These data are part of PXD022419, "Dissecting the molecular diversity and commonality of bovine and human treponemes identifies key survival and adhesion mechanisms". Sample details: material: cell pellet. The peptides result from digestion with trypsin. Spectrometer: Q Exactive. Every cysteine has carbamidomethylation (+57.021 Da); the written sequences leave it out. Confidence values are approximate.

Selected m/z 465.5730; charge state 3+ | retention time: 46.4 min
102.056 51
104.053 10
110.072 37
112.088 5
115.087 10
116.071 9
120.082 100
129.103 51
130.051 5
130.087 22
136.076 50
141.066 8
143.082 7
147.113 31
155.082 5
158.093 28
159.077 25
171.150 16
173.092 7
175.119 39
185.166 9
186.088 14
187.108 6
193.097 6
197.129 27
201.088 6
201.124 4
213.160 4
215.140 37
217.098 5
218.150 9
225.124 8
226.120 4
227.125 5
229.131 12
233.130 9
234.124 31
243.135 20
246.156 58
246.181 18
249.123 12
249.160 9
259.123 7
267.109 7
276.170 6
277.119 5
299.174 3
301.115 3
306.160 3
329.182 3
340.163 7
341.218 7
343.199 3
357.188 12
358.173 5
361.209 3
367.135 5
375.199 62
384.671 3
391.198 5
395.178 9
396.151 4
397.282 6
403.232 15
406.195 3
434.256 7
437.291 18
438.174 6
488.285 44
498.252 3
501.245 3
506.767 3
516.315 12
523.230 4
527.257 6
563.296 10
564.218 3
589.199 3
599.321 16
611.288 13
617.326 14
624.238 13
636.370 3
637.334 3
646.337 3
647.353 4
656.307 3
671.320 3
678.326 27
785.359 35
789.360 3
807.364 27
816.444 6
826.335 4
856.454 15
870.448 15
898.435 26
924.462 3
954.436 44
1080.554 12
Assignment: ELVVFEDEMRK - 99%
PTMs: none; Molecular formula: C61H99N15O20S; Mass error: +4.3 ppm; Matched intensity: 32%; Protein: Sulfide dehydrogenase subunit beta (sudB, A0A0B7GTU7); Position in protein: 138-148
Fragment annotation:
y1 147.11
y3 434.26
y4 563.30
y5 678.33
y6 807.36
y7 954.44
y8^2 527.26
b2 243.14
y1-H2O 129.10
y1-NH3 130.09
y6-H2O 789.36
b2-H2O 225.12
a1 102.06
a2 215.14
imm M 104.05
imm R-NH3 112.09
imm F 120.08
Apparently also in the isolation window: NFKEHELLSAAELEAR, 4+, precursor 464.99. Ions: y1 175.12, y2 246.16, y3 375.20, y4 488.29, y5 617.33, b6 785.36